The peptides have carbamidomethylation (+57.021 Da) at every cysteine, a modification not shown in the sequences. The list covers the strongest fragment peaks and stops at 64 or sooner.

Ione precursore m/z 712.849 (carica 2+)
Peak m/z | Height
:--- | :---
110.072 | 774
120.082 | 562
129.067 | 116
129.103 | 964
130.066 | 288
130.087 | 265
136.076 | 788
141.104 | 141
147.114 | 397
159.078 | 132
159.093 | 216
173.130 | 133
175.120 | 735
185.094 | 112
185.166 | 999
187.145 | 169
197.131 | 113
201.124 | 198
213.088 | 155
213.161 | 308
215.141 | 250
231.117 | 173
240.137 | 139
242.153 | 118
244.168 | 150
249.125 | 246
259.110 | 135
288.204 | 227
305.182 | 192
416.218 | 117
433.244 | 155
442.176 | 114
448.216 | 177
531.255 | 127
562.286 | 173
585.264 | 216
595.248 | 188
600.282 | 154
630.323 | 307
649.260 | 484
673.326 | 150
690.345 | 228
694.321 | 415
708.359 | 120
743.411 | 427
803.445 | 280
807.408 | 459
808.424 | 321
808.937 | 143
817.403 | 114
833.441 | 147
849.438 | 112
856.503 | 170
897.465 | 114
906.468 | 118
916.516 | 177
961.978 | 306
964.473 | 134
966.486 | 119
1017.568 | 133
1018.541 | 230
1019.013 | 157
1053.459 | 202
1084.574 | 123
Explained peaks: 175.12 = y1 | 120.08 = imm. F | 807.41 = y7 | 743.41 = y7-CH4SO | 694.32 = y6 | 630.32 = y6-CH4SO | 249.13 = a2 | 595.25 = y5 | 448.22 = y4 | 600.28 = b5-H2O | 259.11 = b2-H2O | 531.26 = y5-CH4SO | 1084.57 = y10-CH4SO
Proposed peptide: EFNNLLVM(ox)GTDR
Conf.: 90%
Modified residues: oxidation on M8 | Molecular formula: C60H97N17O21S | Explained intensity: 25% | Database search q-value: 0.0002 | Taxon: Homo sapiens | Neutral mass: 1423.683 Da

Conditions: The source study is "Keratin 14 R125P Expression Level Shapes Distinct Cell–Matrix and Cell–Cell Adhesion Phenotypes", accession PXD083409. The sample under study is from Homo sapiens. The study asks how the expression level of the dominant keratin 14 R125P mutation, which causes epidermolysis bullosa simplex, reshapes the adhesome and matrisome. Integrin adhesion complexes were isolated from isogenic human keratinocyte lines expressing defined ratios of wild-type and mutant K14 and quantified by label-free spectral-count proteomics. Cells grown 72 h, crosslinked with DTBP, lysed in RIPA, cell bodies washed off, adhesion complexes scraped, acetone-precipitated, in-gel trypsin digested; nanoLC-MS/MS (UltiMate 3000, Q Exactive HF, 60 min gradient), Mascot/Scaffold spectral counting. Experimental condition: material: integrin adhesion complexes from keratinocytes; time: 72 h culture; extract: DTBP-crosslinked integrin adhesion complex isolation, in-gel trypsin digestion. Digestion enzyme: trypsin. Measurements were performed with Q Exactive HF as the instrument.